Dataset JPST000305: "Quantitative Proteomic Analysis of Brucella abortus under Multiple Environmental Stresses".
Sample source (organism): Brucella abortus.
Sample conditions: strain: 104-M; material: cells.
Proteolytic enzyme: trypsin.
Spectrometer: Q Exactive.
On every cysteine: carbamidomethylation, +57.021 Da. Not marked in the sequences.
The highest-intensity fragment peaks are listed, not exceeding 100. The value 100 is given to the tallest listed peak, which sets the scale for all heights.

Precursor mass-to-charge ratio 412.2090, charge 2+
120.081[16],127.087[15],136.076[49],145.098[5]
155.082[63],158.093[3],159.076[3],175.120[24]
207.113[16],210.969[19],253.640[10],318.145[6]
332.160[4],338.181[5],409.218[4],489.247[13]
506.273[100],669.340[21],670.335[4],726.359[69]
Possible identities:
#1 PGYPAYR | high
Mods: none
Chemical formula: C39H54N10O10
Calculated mass: 822.4024 Da
Matched intensity: 86%
Cleavages seen: 6 of 6
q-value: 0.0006
From protein: aspartate transaminase (BruAb1_0922, Q57DJ8)
Protein positions: 122-128
Organism: Brucella abortus
Measured neutral mass: 822.403 Da
Matched peaks:
175.120 y1+
338.181 y2+
409.218 y3+
506.273 y4+
253.640 y4++
669.340 y5+
726.359 y6+
155.082 b2+
318.145 b3+
158.093 y1-NH3+
489.247 y4-NH3+
127.087 a2+
332.160 internal YPA
136.076 immonium Y